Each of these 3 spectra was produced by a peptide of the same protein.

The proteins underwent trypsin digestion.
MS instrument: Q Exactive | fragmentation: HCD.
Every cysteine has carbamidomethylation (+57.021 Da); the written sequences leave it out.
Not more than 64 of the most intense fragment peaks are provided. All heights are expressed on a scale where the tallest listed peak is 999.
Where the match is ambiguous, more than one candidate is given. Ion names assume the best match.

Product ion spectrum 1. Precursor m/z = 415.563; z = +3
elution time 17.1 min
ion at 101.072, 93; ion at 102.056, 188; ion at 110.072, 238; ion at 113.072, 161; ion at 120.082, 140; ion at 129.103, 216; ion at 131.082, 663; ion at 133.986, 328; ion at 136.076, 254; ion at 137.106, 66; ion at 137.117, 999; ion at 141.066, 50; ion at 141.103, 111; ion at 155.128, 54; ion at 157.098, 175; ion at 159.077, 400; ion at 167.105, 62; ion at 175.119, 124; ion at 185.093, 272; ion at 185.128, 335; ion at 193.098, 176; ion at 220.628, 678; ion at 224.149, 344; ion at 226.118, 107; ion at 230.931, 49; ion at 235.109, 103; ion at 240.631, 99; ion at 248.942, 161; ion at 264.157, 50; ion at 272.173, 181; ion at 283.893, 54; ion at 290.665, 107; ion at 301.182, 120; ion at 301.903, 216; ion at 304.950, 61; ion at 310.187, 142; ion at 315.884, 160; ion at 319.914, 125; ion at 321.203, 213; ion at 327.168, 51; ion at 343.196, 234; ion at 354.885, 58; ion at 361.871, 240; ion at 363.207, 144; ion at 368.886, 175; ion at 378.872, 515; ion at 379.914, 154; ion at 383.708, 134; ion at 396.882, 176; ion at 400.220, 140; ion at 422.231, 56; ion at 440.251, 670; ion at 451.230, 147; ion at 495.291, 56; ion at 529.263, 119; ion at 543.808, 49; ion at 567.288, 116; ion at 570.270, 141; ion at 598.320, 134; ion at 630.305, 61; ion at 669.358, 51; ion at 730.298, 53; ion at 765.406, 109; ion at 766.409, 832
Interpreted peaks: 766.41 = y8, 220.63 = y4²⁺, 440.25 = y4, 131.08 = a2, 159.08 = b2, 185.13 = y1, 343.20 = y3, 321.20 = internal-PSK[Label:13C(6)15N(2)], 598.32 = y6, 383.71 = y8²⁺, 327.17 = internal-PASA, 669.36 = y7, 141.07 = b2-H2O, 543.81 = y11²⁺
Leading candidate: ASPSK[Label:13C(6)15N(2)]PASAPASR[Label:13C(6)15N(4)] [99%]

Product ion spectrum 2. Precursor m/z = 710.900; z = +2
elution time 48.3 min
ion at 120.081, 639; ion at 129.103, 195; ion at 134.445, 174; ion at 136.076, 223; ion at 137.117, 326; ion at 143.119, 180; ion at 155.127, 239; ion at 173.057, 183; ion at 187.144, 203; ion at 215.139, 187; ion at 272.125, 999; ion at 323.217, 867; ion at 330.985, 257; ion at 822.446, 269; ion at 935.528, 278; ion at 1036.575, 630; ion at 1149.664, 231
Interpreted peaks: 272.13 = b3, 323.22 = y3, 1036.58 = y10, 137.12 = y1-H2O, 935.53 = y9, 822.45 = y8, 155.13 = y1, 1149.66 = y11, 187.14 = internal-LT-CO, 215.14 = internal-LT, 173.06 = b2
Leading candidate: DGVLTLANNVTPAK[Label:13C(6)15N(2)] [99%]

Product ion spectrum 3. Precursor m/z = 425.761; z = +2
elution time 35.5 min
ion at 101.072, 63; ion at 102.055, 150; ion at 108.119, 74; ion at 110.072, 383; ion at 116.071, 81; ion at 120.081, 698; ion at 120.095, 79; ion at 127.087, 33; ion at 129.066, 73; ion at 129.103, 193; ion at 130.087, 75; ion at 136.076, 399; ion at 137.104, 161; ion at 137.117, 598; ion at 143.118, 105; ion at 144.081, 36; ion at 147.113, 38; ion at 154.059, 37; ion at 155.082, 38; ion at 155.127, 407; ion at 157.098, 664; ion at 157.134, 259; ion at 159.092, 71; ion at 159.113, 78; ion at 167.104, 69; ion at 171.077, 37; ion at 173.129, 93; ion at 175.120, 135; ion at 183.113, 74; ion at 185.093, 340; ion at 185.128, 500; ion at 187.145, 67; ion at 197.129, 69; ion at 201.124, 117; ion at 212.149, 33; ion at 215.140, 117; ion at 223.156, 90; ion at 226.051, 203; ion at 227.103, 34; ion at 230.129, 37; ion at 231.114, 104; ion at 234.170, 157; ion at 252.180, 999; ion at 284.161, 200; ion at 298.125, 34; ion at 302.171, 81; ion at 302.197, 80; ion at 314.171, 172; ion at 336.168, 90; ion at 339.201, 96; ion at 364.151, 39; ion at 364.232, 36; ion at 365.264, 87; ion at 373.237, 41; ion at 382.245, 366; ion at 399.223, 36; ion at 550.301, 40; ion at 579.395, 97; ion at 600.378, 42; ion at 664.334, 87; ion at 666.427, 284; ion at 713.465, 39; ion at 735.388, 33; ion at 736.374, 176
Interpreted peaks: 252.18 = y2, 157.10 = a2, 137.12 = y1-H2O, 155.13 = y1, 382.25 = y7²⁺, 185.09 = b2, 666.43 = y6, 284.16 = internal-STL-H2O, 234.17 = y2-H2O, 579.40 = y5, 365.26 = y3, 302.17 = internal-STL, 373.24 = y7-H2O²⁺, 399.22 = internal-PSTL
Leading candidate: SPSTLLPK[Label:13C(6)15N(2)] [99%]

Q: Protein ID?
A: Microtubule-associated protein 4 (MAP4, P27816, Homo sapiens).

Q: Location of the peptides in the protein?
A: DGVLTLANNVTPAK (561-574), ASPSKPASAPASR (786-798), SPSTLLPK (825-832).

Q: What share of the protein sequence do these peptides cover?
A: 35 of 1152 residues; coverage 3%.